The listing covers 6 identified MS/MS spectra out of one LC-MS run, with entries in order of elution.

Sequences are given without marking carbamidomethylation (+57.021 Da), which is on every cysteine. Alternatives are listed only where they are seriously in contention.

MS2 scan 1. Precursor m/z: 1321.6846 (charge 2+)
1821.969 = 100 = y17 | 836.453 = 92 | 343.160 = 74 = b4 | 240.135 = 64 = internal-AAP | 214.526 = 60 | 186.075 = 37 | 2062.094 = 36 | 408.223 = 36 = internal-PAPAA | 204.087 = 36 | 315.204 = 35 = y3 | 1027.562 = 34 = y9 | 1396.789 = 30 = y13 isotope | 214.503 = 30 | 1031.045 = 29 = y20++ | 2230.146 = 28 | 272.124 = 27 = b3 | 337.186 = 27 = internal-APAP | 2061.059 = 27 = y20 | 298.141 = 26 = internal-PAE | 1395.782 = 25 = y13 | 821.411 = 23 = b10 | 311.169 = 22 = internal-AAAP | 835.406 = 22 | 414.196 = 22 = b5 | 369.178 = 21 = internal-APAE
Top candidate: AEAAAPAPAAPAEEPVATPTKEEKPAK
Assignment confidence: probable, 90%
Other contenders: none in contention
Chemical formula: C116H188N30O40
Order not shown by the fragments: A1-A3, P6-A7, P8-A10, P11-E14, P15-T18, P19-K24, P25-K27

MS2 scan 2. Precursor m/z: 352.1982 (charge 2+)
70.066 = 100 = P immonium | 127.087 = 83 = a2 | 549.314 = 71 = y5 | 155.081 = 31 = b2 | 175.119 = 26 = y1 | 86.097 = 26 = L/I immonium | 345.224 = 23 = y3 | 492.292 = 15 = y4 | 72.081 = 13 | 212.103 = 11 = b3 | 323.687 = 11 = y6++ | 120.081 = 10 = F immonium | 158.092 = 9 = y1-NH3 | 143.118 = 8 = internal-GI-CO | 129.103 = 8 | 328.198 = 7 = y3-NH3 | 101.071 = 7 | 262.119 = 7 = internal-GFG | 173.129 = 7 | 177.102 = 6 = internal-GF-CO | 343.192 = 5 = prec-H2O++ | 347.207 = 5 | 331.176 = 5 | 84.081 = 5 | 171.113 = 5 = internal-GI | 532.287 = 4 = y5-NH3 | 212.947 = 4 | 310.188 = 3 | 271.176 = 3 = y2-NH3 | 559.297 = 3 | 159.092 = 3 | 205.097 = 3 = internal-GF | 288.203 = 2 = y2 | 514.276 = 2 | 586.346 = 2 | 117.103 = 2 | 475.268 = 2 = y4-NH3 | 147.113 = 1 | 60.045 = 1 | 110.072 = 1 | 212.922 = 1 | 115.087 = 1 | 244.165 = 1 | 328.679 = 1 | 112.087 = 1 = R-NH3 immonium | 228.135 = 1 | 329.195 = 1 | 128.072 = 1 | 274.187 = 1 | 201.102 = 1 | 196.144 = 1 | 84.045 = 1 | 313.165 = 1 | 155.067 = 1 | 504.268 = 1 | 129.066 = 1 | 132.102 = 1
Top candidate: GPGFGIR
Assignment confidence: secure, 99%
Other contenders: none in contention
Chemical formula: C32H50N10O8
Order not shown by the fragments: none

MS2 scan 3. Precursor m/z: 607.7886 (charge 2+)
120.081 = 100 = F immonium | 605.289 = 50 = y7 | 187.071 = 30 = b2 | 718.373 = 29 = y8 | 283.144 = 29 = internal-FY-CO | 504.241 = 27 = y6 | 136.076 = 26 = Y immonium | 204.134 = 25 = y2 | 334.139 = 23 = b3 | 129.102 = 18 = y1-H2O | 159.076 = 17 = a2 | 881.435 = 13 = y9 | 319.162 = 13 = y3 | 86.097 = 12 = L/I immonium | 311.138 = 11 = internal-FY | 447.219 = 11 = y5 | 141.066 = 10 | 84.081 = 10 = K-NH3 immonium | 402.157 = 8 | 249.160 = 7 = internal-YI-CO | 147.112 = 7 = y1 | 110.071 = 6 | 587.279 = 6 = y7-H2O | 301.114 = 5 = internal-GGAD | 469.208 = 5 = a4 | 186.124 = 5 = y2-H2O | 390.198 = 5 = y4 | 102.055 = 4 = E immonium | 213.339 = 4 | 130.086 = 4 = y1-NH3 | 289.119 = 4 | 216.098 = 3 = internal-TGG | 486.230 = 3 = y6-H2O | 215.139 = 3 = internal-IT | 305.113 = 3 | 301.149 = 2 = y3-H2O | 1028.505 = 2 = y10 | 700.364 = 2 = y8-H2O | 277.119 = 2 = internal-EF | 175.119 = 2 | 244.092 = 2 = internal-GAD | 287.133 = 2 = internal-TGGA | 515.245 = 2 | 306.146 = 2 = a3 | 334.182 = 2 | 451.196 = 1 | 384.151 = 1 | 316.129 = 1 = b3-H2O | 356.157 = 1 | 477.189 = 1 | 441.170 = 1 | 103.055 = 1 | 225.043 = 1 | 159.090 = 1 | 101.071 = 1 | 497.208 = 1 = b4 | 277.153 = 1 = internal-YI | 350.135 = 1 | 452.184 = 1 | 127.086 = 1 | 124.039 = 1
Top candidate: GEFYITGGADGK
Assignment confidence: secure, 99%
Other contenders: none in contention
Chemical formula: C54H79N13O19
Order not shown by the fragments: G1-E2

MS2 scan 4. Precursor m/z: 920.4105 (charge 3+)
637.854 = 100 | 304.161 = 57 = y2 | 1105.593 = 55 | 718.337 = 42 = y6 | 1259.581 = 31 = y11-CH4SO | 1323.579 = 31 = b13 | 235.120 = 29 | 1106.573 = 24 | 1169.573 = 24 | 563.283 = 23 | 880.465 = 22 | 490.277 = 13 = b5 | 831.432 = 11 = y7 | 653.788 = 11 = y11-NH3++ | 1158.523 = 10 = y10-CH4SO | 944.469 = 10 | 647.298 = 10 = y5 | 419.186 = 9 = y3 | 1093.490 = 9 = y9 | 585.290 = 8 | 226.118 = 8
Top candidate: IAPHAPSEGDNM(+15.99)SITEDM(+15.99)IAEVDER
Assignment confidence: probable, 90%
Other contenders: none in contention
Chemical formula: C112H179N31O46S2
Order not shown by the fragments: I1-A5, P6-S13, I14-E16, D17-M18, E21-V22, E24-R25

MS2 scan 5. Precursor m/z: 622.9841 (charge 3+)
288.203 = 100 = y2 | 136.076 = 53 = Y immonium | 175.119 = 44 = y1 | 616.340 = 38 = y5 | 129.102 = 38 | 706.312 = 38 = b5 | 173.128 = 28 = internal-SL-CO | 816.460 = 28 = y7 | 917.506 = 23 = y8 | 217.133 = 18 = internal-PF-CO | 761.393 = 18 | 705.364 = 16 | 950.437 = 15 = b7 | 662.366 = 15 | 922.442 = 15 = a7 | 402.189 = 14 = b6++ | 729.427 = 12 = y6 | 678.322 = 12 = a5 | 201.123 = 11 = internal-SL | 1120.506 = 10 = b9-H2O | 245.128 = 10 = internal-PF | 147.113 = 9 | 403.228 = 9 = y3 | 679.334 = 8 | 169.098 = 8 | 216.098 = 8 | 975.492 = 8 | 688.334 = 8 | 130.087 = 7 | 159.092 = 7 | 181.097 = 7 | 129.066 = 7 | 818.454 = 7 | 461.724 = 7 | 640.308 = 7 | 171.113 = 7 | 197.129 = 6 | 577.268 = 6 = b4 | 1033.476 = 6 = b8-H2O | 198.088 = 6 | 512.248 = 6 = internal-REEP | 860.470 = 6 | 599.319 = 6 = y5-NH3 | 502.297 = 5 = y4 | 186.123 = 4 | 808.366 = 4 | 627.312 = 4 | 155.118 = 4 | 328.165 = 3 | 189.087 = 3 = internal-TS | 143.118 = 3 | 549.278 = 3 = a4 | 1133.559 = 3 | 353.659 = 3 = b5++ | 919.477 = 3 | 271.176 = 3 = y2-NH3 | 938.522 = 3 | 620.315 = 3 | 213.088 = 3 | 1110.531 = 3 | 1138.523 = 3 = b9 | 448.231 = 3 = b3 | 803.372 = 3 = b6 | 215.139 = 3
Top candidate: YQREEPFTSLNVDIR
Assignment confidence: secure, 99%
Other contenders: none in contention
Chemical formula: C82H127N23O27
Order not shown by the fragments: Y1-R3

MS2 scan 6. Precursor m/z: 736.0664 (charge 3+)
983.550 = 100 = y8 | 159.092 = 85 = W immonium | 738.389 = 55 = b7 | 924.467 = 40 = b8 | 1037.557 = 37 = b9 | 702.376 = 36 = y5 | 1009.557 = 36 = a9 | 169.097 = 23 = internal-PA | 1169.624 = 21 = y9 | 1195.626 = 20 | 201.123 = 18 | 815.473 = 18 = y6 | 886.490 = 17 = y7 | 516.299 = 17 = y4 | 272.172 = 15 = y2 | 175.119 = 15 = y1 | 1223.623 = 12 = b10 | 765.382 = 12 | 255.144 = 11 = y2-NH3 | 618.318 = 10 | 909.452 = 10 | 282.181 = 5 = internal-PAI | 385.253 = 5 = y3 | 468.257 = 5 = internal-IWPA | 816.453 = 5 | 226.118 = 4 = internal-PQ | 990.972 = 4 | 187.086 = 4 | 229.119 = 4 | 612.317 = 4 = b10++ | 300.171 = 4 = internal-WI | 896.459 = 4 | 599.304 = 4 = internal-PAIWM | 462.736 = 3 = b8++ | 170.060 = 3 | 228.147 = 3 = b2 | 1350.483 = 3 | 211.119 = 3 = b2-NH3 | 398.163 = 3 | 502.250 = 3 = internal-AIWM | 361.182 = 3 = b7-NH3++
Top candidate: ARIPQGDWIWPAIWMLPR
Assignment confidence: secure, 99%
Other contenders: none in contention
Chemical formula: C106H156N28O22S
Order not shown by the fragments: A1-R2, I3-D7

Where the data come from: Source organism: Dreissena polymorpha. Protease for the digest: trypsin. The instrument was Q Exactive HF.